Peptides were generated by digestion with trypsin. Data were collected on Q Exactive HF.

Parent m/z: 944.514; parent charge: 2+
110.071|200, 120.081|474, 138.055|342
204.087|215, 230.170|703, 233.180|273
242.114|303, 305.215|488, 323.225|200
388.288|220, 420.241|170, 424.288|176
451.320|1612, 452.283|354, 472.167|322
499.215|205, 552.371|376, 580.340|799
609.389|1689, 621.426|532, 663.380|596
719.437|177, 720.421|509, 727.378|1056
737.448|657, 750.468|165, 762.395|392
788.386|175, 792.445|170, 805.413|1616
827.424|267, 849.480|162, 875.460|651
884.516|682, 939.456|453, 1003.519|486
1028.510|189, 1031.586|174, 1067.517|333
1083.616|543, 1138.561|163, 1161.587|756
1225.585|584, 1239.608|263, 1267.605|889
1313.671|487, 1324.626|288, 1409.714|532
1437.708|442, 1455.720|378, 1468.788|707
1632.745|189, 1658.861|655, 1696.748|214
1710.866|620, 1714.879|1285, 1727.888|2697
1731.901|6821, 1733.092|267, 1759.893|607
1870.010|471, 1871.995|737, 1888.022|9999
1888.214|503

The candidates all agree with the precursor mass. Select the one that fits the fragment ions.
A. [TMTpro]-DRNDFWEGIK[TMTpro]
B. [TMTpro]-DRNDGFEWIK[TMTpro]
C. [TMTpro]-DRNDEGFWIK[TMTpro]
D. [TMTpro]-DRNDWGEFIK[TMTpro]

(A)

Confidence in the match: very strong, 99%
Interpreted peaks: y_1 at 451.320 | y_3 at 621.426 | y_4 at 750.468 | y_6 at 1083.616 | y_9 at 1468.788 | b_1 at 420.241 | b_4 at 805.413 | b_6 at 1138.561 | b_7 at 1267.605 | b_8 at 1324.626 | b_9 at 1437.708 | b_4-NH3 at 788.386 | a_7 at 1239.608 | a_9 at 1409.714 | precursor at 1888.022 | imm. F at 120.081 | cleaved tag at 305.215